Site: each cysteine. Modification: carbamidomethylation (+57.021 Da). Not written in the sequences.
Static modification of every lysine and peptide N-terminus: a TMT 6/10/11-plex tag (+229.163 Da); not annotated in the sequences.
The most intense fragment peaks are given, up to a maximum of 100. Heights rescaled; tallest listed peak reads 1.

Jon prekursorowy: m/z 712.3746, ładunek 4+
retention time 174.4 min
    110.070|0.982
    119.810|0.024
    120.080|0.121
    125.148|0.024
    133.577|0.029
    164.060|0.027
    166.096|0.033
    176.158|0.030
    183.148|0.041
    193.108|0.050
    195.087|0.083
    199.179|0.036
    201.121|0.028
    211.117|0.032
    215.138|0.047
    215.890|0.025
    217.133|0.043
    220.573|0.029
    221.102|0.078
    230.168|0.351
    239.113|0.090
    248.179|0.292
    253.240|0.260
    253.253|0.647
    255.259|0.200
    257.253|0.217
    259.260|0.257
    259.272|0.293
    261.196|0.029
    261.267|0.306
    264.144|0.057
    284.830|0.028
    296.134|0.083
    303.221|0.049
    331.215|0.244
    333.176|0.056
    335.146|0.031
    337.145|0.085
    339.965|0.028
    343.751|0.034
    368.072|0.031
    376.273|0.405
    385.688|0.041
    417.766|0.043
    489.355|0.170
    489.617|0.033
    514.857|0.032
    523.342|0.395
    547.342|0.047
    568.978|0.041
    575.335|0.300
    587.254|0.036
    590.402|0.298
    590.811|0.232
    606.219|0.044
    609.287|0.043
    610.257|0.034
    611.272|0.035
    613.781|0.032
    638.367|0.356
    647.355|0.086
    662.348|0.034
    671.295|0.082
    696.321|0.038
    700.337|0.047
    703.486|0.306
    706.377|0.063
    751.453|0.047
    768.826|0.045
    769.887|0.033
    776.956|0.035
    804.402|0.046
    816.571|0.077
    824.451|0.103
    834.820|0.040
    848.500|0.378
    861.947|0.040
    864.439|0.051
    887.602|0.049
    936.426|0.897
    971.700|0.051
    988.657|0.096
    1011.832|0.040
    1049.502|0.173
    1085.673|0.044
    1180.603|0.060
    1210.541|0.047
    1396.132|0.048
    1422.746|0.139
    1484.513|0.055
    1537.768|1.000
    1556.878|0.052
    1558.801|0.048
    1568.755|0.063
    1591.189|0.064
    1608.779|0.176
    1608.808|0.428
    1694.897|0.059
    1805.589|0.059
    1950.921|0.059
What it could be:
  TPFMDDIILSFGHTGHPLN[Deamidated]FK [0.99]
Theoretical neutral mass: 2845.4879 Da
Error: -6.5 ppm
Share of listed intensity explained: 37%
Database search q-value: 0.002
Neutral mass: 2845.469 Da
Order taken from the database: P2-F3, I8-H16
Peak labels: 110.070 -> imm(H); 936.426 -> b6; 376.273 -> y1; 523.342 -> y2; 848.500 -> y5; 638.367 -> y3; 230.168 -> intact tag; 575.335 -> b3; 331.215 -> b1; 1049.502 -> b7; 120.080 -> imm(F); 296.134 -> int(GHT); 706.377 -> b4; 303.221 -> a1; 751.453 -> y4; 547.342 -> a3; 606.219 -> int(PFMDD)

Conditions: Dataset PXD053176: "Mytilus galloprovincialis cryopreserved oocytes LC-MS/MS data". Sample: Mytilus galloprovincialis. Recorded for this sample: material: oocytes; multiplexed conditions: seawater control, DMSO 1.5 M, ethylene glycol 1.5 M, each cryoprotectant with flash freezing or monitored slow freezing; fraction: 7. Proteins were proteolysed with trypsin. The instrument used was LTQ Orbitrap Elite.